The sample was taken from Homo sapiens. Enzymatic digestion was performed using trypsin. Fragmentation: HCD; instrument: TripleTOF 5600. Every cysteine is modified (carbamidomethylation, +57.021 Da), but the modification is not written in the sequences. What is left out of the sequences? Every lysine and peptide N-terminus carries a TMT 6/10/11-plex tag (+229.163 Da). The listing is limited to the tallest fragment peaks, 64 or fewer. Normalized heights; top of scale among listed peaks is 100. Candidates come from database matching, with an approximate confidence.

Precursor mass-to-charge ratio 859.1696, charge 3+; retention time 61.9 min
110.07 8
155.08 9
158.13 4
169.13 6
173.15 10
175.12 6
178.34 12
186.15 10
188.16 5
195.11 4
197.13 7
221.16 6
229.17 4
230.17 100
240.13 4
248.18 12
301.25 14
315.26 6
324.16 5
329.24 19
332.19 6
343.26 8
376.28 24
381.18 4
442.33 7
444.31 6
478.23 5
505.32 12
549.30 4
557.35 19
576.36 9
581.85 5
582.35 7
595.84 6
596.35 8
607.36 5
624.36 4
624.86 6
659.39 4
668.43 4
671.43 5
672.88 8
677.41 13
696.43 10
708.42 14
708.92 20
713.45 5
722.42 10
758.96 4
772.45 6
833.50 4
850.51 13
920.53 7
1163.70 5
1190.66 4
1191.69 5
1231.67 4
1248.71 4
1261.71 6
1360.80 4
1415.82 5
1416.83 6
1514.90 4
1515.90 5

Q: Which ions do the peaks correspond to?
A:
m/z 230.17: intact tag
m/z 301.25: a1
m/z 324.16: internal PPE
m/z 329.24: b1
m/z 376.28: y1
m/z 381.18: internal GPPE
m/z 442.33: b2
m/z 478.23: internal PGPPE
m/z 505.32: y2
m/z 557.35: b3
m/z 576.36: y3
m/z 595.84: b9++
m/z 596.35: b9++ isotope
m/z 624.36: b10++
m/z 672.88: b11++
m/z 677.41: y4
m/z 696.43: b4-NH3
m/z 713.45: b4
m/z 722.42: b12++
m/z 833.50: y6
m/z 850.51: b6-NH3
m/z 920.53: y7

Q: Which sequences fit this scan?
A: VLDRPGPPEGPVVISGVTAEK
How sure: near certain
Alternative assignments: none

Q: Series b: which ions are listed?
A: b1, b2, b3, b4, b9, b10, b11 and b12.

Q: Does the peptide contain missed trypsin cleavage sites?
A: Missed cleavages: none.

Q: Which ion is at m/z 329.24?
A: The ion at m/z 329.24 is b1, corresponding to the first residue (V), charge 1+.